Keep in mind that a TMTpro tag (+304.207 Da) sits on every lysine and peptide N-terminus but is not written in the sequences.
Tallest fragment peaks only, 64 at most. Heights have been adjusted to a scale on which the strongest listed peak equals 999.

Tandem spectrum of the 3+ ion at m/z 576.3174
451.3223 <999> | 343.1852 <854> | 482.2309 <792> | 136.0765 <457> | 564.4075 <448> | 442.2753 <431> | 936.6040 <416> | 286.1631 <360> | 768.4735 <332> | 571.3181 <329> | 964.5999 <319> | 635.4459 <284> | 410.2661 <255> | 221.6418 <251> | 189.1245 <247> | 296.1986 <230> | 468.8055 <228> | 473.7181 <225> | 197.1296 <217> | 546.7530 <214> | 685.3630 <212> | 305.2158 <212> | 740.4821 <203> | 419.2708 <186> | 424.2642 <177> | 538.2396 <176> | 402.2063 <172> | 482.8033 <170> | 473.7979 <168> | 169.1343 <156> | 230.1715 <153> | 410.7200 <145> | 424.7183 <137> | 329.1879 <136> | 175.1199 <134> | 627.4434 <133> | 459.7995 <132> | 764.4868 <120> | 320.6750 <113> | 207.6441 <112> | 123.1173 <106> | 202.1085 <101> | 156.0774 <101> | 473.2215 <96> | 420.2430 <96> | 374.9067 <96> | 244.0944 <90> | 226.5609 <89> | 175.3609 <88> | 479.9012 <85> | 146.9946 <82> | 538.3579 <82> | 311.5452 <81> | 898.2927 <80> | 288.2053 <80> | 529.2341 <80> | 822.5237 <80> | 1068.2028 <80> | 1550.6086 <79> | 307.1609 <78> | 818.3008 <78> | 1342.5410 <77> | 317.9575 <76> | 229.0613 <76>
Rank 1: HENYDEALK, 0.99
Calculated monoisotopic mass: 1725.9183 Da | Explained intensity: 51% | Protein: Pre-mRNA-splicing factor SYF1 (Xab2, Q9DCD2) | Protein's organism: Mus musculus | Precursor neutral mass: 1725.930 Da
What each peak is: {"136.08": "imm Y", "221.64": "b1++", "244.09": "int(EN)", "286.16": "b2++", "305.22": "cleaved tag", "343.19": "b3++", "424.72": "b4++", "442.28": "b1", "451.32": "y1", "473.22": "b5-H2O++", "473.72": "b5-NH3++", "482.23": "b5++", "538.24": "b6-NH3++", "546.75": "b6++", "564.41": "y2", "571.32": "b2", "635.45": "y3", "685.36": "b3", "764.49": "y4"}

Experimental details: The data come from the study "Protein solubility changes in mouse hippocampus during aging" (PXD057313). The sample comes from Mus musculus. Recorded for this sample: run type: fraction series; material: hippocampus; fraction: 27. Digestion of the proteins employed trypsin. MS/MS on Orbitrap Exploris 480, fragmentation by HCD.